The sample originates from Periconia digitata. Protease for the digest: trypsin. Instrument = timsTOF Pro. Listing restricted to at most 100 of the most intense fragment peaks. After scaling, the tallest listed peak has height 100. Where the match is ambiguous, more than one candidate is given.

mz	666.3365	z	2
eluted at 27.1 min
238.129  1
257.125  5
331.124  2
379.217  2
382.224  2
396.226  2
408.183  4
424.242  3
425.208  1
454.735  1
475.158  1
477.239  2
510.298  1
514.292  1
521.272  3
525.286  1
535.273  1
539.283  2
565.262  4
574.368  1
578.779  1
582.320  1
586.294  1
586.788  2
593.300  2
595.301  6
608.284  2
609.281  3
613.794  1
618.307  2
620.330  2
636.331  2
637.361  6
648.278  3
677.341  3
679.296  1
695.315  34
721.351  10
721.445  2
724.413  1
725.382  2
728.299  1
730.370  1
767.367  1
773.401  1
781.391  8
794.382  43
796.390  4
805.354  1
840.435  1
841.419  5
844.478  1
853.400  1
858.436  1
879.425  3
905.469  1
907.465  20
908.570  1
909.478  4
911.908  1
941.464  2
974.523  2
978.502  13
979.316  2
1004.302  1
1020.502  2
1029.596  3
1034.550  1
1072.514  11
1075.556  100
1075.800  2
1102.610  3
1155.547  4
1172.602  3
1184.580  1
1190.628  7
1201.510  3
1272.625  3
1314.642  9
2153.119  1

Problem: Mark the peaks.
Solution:
ion	m/z
y10	1075.556
y7	794.382
y6	695.315
y8	907.465
y9	978.502
b7	637.361
y11++	595.301
b3	257.125
b5-NH3	408.183
b6-NH3	521.272
y11-NH3++	586.788
y5	608.284
b7-NH3	620.330
b5	425.208
y11-H2O++	586.294

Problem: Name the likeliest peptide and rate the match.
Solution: AANPALVSMMQAK
Estimated probability: 0.99
Alternative assignments: none in contention

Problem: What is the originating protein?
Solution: Nucleosome assembly protein (PDIGIT_LOCUS6380, A0A9W4UE43), residues 53 to 65.

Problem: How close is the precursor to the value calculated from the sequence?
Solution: Calculated m/z: 666.3441; error: -11.5 ppm.

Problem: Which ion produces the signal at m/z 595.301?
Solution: The signal at m/z 595.301 corresponds to y11++, namely the last 11 residues (NPALVSMMQAK), charge 2+.